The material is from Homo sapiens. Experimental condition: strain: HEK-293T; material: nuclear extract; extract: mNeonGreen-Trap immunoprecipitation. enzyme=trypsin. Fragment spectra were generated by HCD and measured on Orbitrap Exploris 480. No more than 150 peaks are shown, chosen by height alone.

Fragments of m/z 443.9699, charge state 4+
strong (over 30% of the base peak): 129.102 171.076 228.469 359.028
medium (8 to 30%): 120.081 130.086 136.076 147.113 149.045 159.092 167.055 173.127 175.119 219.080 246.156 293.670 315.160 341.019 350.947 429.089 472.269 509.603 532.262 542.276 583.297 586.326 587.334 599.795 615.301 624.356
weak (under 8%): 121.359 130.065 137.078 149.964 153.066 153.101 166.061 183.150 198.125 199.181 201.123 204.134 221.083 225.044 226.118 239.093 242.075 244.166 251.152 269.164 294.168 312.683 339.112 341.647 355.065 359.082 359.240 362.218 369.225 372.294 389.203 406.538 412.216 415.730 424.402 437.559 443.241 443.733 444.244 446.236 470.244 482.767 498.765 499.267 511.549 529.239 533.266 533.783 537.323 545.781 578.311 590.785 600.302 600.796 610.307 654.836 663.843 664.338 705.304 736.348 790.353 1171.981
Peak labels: 147.113 y1 +K, 244.166 y2 +P, 537.323 y4 +HR, 269.164 y4^2+, 624.356 y5 +S, 312.683 y5^2+, 369.225 y6^2+ +L, 498.765 y9^2+ +GSD, 542.276 y10^2+ +S, 599.795 y11^2+ +D, 663.843 y12^2+ +K, 509.603 y14^3+ +SL, 129.102 y1-H2O, 130.086 y1-NH3, 590.785 y11-H2O^2+, 654.836 y12-H2O^2+, 219.080 a2, 499.267 y9^2+ isotope, 600.302 y11^2+ isotope
Candidate peptides:
* DMSLKDSGSDLSHRPK (very strong)
Calculated monoisotopic mass: 1771.8523 Da
Error: -1.0 ppm
Cleavages seen: 10 of 15
Protein: Histone acetyltransferase KAT7 (KAT7, O95251)
Protein positions: 156-171
Taxon: Homo sapiens
Precursor neutral mass: 1771.850 Da
Order not fixed by the main ion series: D1-M2, S3-L4, G8-D10, H13-R14